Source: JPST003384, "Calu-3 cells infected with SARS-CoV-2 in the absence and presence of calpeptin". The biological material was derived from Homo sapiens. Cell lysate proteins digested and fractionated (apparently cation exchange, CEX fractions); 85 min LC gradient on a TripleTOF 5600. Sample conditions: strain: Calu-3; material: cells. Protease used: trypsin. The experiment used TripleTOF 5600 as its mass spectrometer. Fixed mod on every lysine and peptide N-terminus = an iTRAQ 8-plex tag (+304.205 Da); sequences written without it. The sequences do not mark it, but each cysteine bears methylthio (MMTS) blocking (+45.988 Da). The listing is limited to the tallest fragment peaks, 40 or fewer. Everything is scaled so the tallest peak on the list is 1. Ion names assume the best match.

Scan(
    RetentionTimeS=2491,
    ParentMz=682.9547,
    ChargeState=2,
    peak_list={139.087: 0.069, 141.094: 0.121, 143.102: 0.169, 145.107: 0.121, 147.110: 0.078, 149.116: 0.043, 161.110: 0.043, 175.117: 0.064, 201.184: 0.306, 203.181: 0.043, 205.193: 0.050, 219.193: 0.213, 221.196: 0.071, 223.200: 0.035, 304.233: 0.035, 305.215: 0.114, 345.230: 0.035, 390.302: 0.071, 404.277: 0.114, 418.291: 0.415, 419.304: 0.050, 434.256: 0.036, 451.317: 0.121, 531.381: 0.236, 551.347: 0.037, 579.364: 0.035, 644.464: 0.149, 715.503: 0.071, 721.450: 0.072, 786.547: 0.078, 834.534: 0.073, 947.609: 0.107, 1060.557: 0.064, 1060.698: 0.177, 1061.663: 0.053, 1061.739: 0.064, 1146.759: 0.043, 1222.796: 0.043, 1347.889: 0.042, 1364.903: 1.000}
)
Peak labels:
| m/z | ion |
|---|---|
| 451.317 | y1 |
| 721.450 | y4 |
| 834.534 | y5 |
| 947.609 | y6 |
| 418.291 | b1 |
| 531.381 | b2 |
| 644.464 | b3 |
| 715.503 | b4 |
| 786.547 | b5 |
| 390.302 | a1 |
| 1364.903 | precursor |
Leading candidate: LLIAAQK (99%)
Matched intensity: 50%
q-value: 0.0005
Observed mass: 1363.895 Da
Order not fixed by the main ion series: none